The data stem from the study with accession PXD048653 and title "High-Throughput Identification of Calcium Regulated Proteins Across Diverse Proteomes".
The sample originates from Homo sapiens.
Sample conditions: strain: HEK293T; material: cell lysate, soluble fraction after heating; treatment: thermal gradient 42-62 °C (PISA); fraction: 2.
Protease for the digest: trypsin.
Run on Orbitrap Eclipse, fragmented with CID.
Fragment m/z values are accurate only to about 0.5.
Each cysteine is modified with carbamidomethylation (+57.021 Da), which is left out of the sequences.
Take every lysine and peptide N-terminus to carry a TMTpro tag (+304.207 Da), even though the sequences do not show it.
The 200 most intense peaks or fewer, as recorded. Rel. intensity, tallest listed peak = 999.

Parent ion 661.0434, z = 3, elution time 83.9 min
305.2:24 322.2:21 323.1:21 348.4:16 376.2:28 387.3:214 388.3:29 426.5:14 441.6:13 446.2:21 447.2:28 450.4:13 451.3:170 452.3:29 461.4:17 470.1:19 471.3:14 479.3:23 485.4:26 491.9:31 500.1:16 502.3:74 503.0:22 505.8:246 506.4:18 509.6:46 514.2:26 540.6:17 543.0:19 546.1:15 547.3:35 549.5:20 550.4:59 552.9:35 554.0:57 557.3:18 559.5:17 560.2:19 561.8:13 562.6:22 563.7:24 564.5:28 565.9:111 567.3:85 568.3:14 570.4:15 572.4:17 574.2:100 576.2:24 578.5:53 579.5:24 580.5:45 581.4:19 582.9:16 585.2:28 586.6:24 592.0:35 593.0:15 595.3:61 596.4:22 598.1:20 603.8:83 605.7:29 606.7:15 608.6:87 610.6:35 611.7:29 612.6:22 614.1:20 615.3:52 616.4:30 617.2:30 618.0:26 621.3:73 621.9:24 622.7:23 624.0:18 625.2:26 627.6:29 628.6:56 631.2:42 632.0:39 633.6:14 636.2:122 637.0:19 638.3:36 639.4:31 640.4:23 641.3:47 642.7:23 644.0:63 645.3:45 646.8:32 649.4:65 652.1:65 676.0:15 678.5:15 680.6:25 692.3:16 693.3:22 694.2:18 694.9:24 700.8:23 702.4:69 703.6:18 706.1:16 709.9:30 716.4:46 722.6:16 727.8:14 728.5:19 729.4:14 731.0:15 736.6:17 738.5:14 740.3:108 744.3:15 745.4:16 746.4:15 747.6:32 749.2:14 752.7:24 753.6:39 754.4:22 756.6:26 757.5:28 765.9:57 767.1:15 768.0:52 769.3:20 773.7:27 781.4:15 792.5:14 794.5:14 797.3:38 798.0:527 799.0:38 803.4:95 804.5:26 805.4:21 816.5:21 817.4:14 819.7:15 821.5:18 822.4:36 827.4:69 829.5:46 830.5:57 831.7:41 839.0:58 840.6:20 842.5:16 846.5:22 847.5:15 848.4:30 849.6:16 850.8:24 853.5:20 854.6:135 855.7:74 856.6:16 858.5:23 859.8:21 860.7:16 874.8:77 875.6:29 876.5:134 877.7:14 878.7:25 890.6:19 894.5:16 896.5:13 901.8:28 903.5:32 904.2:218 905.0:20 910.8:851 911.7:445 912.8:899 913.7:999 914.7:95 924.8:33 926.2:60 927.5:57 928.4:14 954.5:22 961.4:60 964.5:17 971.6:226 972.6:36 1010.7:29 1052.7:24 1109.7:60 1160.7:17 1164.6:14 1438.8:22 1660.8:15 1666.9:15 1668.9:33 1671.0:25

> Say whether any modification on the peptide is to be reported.
The answer is no.

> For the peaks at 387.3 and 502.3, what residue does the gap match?
The distance between the peaks is 115.0, which fits the residue mass of aspartate (D), 115.0.

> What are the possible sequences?
* AAMKPGWEDLVR	very strong

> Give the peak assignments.
376.2: b1
387.3: y3
388.3: y3 isotope
502.3: y4
505.8: b4++
578.5: b3
579.5: b3 isotope
740.3: b8++
798.0: b9++
803.4: y11++
854.6: b10++
904.2: b11++
971.6: y8
972.6: y8 isotope
1010.7: b4

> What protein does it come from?
Nuclear receptor coactivator 2 (NCOA2, Q15596), residues 290 to 301.